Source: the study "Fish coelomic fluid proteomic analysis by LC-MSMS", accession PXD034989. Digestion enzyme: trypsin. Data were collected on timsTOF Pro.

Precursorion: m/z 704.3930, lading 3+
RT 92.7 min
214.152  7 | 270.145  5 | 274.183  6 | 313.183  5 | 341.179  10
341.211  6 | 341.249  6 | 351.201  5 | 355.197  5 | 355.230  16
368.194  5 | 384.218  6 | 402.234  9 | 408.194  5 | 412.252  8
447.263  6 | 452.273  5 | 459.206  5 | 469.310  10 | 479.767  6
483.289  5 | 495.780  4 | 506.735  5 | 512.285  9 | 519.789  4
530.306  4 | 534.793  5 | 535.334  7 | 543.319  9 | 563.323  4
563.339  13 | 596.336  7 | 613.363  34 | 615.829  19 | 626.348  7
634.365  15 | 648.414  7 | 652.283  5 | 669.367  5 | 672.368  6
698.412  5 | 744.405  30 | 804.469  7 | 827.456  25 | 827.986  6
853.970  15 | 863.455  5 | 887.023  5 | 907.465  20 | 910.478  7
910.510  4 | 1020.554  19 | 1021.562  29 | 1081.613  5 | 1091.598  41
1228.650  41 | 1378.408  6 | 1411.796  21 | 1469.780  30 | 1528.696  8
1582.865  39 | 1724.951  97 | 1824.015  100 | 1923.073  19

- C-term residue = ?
  Residue: arginine (R).

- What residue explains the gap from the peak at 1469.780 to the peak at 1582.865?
  The peaks are 113.085 apart, matching leucine or isoleucine (L/I) with residue mass 113.084.

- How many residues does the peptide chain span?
  Peptide length = 20 residues.

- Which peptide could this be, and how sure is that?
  {"STVVAALGALHALYMPLEVR": "firm"}

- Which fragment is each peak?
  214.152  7 none | 270.145  5 b3-H2O | 274.183  6 y2 | 313.183  5 int. AALG | 341.179  10 none
341.211  6 none | 341.249  6 none | 351.201  5 none | 355.197  5 none | 355.230  16 int. VAAL
368.194  5 none | 384.218  6 none | 402.234  9 none | 408.194  5 int. LYM | 412.252  8 none
447.263  6 none | 452.273  5 none | 459.206  5 none | 469.310  10 none | 479.767  6 none
483.289  5 none | 495.780  4 none | 506.735  5 none | 512.285  9 none | 519.789  4 none
530.306  4 none | 534.793  5 none | 535.334  7 none | 543.319  9 none | 563.323  4 none
563.339  13 none | 596.336  7 y5-NH3 | 613.363  34 y5 | 615.829  19 none | 626.348  7 none
634.365  15 none | 648.414  7 none | 652.283  5 none | 669.367  5 none | 672.368  6 none
698.412  5 none | 744.405  30 y6 | 804.469  7 none | 827.456  25 y15²⁺ | 827.986  6 none
853.970  15 y16-H2O²⁺ | 863.455  5 none | 887.023  5 none | 907.465  20 y7 | 910.478  7 b18-H2O²⁺
910.510  4 none | 1020.554  19 y8 | 1021.562  29 none | 1081.613  5 none | 1091.598  41 y9
1228.650  41 y10 | 1378.408  6 none | 1411.796  21 none | 1469.780  30 y13 | 1528.696  8 none
1582.865  39 y14 | 1724.951  97 y16 | 1824.015  100 y17 | 1923.073  19 y18

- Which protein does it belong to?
  Aminopeptidase W07G4.4 (LOC106585072, A0A1S3PFY6, Salmo salar), residues 123 to 142; it is shared, with other genes numbering 1.